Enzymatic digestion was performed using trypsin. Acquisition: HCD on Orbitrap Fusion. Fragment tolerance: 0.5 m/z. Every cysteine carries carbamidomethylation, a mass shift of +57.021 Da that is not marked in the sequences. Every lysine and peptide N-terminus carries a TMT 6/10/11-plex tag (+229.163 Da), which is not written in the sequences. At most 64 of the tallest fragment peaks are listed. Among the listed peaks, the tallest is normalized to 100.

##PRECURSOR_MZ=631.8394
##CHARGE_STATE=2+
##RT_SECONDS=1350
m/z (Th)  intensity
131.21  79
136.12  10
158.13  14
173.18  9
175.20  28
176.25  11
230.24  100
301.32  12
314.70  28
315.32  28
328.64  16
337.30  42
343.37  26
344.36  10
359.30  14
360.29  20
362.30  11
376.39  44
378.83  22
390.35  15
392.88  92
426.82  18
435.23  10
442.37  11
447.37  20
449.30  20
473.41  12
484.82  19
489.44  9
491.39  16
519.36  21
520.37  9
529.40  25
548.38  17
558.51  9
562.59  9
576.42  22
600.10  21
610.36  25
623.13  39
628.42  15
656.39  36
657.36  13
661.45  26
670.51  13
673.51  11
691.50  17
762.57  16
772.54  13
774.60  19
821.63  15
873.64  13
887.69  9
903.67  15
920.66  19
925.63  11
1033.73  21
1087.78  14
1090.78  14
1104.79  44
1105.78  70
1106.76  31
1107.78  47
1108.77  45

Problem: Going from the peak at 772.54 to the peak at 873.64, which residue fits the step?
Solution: Gap: 101.10 | Match: threonine (T) | Residue mass: 101.05

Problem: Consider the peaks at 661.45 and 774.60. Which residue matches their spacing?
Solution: Gap of 113.15 observed, consistent with residue mass 113.08 for leucine or isoleucine (L/I).

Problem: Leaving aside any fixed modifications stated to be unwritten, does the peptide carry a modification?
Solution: No modification to report.

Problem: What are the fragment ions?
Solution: 175.20 -> y1 +R, 360.29 -> y3 +QG, 772.54 -> y7, 873.64 -> y8 +T, 390.35 -> b1 +C, 491.39 -> b2 +T, 548.38 -> b3 +G, 661.45 -> b4 +I, 774.60 -> b5 +L, 903.67 -> b6 +E, 158.13 -> y1-NH3, 362.30 -> a1, 623.13 -> parent-H2O++

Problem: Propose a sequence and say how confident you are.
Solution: CTGILEQGR [near certain]

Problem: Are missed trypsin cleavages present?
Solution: Count: 0.

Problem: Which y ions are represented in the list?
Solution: y1, y3, y7 and y8.